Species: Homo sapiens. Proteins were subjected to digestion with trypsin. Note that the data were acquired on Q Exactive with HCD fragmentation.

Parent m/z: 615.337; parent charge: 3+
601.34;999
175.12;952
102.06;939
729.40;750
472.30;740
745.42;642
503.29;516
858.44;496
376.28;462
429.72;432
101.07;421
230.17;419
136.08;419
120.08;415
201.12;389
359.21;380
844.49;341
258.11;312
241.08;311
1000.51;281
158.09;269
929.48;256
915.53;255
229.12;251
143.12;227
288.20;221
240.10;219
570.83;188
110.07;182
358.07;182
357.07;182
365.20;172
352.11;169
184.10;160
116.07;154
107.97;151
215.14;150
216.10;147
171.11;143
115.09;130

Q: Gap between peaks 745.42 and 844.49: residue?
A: Observed 99.07, residue mass 99.07, matched to valine (V).

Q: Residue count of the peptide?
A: 14 residues in total.

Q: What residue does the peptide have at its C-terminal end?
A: Arginine [R].

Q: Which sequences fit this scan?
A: (tmt)-EIEQEAAVELSQLR [confident, 99%]

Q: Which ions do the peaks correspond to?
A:
601.34: b3
175.12: y1
102.06: imm. E
729.40: b4
472.30: b2
745.42: y6
503.29: y4
858.44: b5
101.07: imm. Q
230.17: intact tag
201.12: internal LS
359.21: b1
844.49: y7
258.11: internal EQ
1000.51: b7
158.09: y1-NH3
929.48: b6
915.53: y8
229.12: internal VE
143.12: internal AV-CO
288.20: y2
240.10: internal EQ-H2O
216.10: internal SQ
171.11: internal AV